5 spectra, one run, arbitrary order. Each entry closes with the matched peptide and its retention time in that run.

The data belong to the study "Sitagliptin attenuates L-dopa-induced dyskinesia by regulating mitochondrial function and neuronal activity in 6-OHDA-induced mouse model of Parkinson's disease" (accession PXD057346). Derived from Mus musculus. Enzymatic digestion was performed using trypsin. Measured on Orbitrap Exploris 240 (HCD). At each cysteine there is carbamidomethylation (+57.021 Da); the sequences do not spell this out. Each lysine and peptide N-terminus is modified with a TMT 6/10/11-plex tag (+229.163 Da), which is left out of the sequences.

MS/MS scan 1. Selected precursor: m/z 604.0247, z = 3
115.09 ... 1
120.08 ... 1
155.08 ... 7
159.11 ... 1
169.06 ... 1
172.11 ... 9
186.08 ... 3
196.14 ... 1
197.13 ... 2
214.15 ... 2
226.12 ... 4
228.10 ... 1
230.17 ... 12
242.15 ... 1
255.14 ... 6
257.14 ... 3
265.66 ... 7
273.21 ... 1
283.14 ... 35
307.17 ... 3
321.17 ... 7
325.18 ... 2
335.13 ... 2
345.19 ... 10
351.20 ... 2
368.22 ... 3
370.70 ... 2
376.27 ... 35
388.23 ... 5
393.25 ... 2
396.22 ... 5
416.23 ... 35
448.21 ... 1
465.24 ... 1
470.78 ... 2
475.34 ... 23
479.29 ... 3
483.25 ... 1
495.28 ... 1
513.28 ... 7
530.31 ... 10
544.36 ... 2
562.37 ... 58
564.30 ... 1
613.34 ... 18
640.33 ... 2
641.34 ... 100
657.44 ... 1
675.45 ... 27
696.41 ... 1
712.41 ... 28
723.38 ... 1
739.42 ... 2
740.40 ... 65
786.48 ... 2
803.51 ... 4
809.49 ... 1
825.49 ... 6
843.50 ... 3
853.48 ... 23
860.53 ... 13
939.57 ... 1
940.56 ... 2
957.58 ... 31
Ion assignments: {"b4": 641.34, "b5": 740.40, "y3": 562.37, "internal PGQ": 283.14, "b2": 416.23, "y1": 376.27, "y7": 957.58, "a5": 712.41, "y4": 675.45, "b6": 853.48, "y2": 475.34, "a4": 613.34, "y6": 860.53, "whole tag": 230.17, "b1": 345.19, "b3": 513.28, "internal PG": 155.08, "a6": 825.49, "a2": 388.23, "internal APQV": 396.22, "internal PQ": 226.12, "y5": 803.51, "y6-NH3": 843.50, "internal GQ": 186.08, "y7^2": 479.29, "y5-NH3": 786.48, "y3-H2O": 544.36, "y5-H2O^2": 393.25, "y7-NH3^2": 470.78, "y7-NH3": 940.56, "internal PQV": 325.18, "internal QL-CO": 214.15, "y7-H2O": 939.57, "y4-H2O": 657.44, "internal PGQLS": 483.25, "internal QL": 242.15, "b5-NH3": 723.38}
Possible sequences:
1. DAPQVLPGQLSVK (prob. 0.99)
Elution time: 71.0 minutes

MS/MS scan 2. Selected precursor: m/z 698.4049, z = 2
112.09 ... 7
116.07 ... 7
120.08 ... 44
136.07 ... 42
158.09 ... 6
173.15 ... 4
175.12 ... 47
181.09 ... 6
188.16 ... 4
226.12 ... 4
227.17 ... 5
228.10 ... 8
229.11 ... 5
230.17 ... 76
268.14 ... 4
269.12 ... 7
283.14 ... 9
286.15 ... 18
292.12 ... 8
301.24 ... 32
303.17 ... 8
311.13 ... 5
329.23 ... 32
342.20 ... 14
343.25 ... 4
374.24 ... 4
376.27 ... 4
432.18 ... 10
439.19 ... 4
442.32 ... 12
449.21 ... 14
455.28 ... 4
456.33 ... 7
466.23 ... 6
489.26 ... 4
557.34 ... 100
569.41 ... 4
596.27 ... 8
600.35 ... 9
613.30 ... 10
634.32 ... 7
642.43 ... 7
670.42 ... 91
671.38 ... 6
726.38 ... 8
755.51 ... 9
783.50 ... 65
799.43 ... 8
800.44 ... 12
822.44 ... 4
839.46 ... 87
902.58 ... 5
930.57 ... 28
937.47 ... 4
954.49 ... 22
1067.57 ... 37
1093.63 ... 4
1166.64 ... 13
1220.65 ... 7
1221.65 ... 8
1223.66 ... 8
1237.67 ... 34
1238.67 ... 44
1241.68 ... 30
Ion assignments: {"b3": 557.34, "b4": 670.42, "y6": 839.46, "whole tag": 230.17, "b5": 783.50, "y1": 175.12, "Imm-F": 120.08, "Imm-Y": 136.07, "y8": 1067.57, "b1": 329.23, "a1": 301.24, "b6": 930.57, "y7": 954.49, "y2-NH3": 286.15, "internal LDL": 342.20, "y3-NH3": 449.21, "b2": 442.32, "y4": 613.30, "a5": 755.51, "internal FY-CO": 283.14, "y4-NH3": 596.27, "y5": 726.38, "internal YQ": 292.12, "y2": 303.17, "Imm-R-NH3": 112.09, "a4": 642.43, "y3": 466.23, "y1-NH3": 158.09, "internal LD": 229.11, "a6": 902.58, "internal FY": 311.13, "internal LI": 227.17, "internal FYQ": 439.19, "y7-NH3": 937.47, "internal LIF": 374.24, "internal LDLI": 455.28, "internal DLIF": 489.26, "y6-NH3": 822.44, "b7": 1093.63}
Possible sequences:
1. VLDLIFYQR (prob. 0.99)
Elution time: 102.2 minutes

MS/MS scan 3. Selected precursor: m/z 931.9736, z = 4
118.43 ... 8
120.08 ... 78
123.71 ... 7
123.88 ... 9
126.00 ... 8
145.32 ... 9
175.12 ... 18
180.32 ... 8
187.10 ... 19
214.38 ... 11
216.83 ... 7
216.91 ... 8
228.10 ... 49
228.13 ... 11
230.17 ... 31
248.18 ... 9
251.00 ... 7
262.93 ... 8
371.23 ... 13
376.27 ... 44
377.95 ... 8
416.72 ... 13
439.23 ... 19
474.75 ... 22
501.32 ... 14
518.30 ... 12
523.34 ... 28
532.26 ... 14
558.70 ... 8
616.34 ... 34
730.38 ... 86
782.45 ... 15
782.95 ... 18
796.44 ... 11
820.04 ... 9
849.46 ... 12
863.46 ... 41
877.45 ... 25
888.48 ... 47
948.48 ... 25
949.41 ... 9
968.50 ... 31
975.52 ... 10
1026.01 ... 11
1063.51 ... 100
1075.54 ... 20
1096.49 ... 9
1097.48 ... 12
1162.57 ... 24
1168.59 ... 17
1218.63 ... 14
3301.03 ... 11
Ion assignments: {"b8": 1063.51, "b5": 730.38, "Imm-F": 120.08, "y13^2": 888.48, "y7": 863.46, "b4": 616.34, "whole tag": 230.17, "y14^2": 968.50, "b7": 948.48, "b6": 877.45, "b9": 1162.57, "y16^2": 1075.54, "internal VS": 187.10, "y1": 175.12, "y11^2+i": 782.95, "y18^2": 1168.59, "y11^2": 782.45, "b3": 501.32, "y3": 371.23, "a6": 849.46, "y4": 518.30, "internal VQ": 228.13, "y15^2": 1026.01}
Possible sequences:
1. GLTDNFADVQVSVVDCPDLTKEPFTFPVR (prob. 0.99)
Elution time: 110.1 minutes

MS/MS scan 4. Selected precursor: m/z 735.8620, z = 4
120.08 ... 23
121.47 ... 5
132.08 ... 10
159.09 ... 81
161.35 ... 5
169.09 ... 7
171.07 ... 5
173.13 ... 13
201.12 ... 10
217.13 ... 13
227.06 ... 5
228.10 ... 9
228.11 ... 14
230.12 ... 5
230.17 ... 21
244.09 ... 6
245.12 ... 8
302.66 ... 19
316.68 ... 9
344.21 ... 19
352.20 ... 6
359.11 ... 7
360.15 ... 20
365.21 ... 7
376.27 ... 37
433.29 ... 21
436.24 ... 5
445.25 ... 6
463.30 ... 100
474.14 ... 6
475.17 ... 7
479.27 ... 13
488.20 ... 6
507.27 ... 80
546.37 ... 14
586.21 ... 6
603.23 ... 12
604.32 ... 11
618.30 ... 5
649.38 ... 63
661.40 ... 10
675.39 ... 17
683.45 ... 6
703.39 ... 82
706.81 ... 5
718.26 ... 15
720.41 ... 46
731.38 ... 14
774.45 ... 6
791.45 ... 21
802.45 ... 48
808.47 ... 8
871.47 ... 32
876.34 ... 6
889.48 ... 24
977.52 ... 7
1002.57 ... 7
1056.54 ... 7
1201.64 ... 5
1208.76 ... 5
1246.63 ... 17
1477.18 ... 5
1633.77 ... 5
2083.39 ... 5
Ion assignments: {"y2": 463.30, "b4": 703.39, "Imm-W": 159.09, "b2": 507.27, "y3": 649.38, "b5": 802.45, "y4": 720.41, "y1": 376.27, "b6-H2O": 871.47, "b6": 889.48, "Imm-F": 120.08, "y5": 791.45, "whole tag": 230.17, "internal DPF": 360.15, "b1": 344.21, "a4": 675.39, "b9": 1246.63, "internal PFDQDD": 718.26, "internal SI-CO": 173.13, "internal PF-CO": 217.13, "a2": 479.27, "internal PFDQD": 603.23, "b3": 604.32, "internal SI": 201.12, "y3-NH3^2": 316.68, "internal PF": 245.12, "b7": 1002.57, "internal DPFD": 475.17, "y6": 977.52, "internal DQD": 359.11, "y4-NH3^2": 352.20, "internal DQ": 244.09, "a5": 774.45, "internal PFDQ": 488.20, "internal DQDD": 474.14}
Possible sequences:
1. NYPVVSIEDPFDQDDWAAWSK (prob. 0.90)
Elution time: 115.4 minutes

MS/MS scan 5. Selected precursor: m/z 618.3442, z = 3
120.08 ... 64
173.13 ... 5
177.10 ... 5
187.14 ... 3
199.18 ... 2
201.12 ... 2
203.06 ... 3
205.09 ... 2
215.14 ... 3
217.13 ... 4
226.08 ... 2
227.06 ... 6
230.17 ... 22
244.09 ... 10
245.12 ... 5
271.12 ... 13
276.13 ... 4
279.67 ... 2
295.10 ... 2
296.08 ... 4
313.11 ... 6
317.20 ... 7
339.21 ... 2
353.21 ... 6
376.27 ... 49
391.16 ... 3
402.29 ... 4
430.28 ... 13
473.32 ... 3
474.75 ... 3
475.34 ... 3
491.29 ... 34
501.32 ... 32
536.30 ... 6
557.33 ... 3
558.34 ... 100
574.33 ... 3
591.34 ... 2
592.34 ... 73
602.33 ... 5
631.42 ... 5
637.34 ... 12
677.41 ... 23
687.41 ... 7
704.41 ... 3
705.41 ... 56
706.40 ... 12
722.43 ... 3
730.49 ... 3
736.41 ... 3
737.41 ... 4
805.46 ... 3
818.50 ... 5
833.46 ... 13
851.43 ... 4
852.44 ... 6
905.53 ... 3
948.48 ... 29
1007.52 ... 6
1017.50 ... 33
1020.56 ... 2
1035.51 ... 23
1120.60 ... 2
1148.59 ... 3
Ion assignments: {"b4": 558.34, "y3": 592.34, "Imm-F": 120.08, "y1": 376.27, "y2": 491.29, "b8-H2O": 1017.50, "b3": 501.32, "b7": 948.48, "b8": 1035.51, "whole tag": 230.17, "b2": 430.28, "b6": 833.46, "internal QD": 244.09, "y4-H2O": 687.41, "b1": 317.20, "a8": 1007.52, "internal SI-CO": 173.13, "internal GF-CO": 177.10, "y5": 818.50, "internal FQ": 276.13, "a2": 402.29, "internal DS": 203.06, "a6": 805.46, "y3-H2O": 574.33, "b9": 1148.59, "a3": 473.32, "internal LT-CO": 187.14, "y6": 905.53, "internal LT": 215.14, "internal FQD": 391.16, "internal GF": 205.09, "y7": 1020.56, "a9": 1120.60, "internal SI": 201.12}
Possible sequences:
1. SLAGFQDSILTDK (prob. 0.99)
Elution time: 83.8 minutes